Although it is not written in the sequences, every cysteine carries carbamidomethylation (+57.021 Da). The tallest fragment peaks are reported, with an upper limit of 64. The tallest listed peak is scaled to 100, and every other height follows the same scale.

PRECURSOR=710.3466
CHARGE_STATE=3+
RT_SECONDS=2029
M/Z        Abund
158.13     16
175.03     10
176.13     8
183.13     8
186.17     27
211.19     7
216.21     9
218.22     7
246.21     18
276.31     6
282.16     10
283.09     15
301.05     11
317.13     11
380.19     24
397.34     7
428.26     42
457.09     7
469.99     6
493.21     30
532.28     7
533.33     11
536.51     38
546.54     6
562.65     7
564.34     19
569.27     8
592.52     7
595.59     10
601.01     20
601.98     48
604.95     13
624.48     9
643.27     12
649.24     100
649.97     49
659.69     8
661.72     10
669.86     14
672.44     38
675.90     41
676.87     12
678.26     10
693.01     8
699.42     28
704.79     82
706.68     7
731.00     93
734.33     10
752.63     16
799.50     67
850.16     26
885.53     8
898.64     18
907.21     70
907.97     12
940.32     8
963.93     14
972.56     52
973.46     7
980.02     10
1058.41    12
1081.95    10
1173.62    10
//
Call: NAMNTHYPEPTRIESVNR
Probability correct: 0.99
Molecular formula: C89H141N29O30S; Theoretical neutral mass: 2128.0120 Da; Mass error: +2.8 ppm; Explained intensity: 54%; Protein: Acetolactate synthase small subunit (ilvN, A0A1S1P219); Organism: Methylorubrum extorquens; Observed mass: 2128.018 Da
Peak labels: 175.03 -> y1, 536.51 -> y9(2+), 601.01 -> y10(2+), 649.24 -> y11(2+), 731.00 -> y12(2+), 799.50 -> y13(2+), 533.33 -> y13(3+), 850.16 -> y14(2+), 907.21 -> y15(2+), 972.56 -> y16(2+), 672.44 -> y17(3+), 186.17 -> b2, 317.13 -> b3, 216.21 -> b4(2+), 532.28 -> b5, 1058.41 -> b9, 706.68 -> b12(2+), 699.42 -> y6-18, 569.27 -> b10-18(2+), 158.13 -> a2 or y1-17, 704.79 -> parent-18(3+)

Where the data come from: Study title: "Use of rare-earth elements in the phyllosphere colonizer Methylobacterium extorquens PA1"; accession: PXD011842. The sample was sourced from Methylorubrum extorquens PA1. Digested with trypsin. The spectra come from Orbitrap Fusion, and fragmentation was by HCD. Fragment tolerance: 0.5 m/z.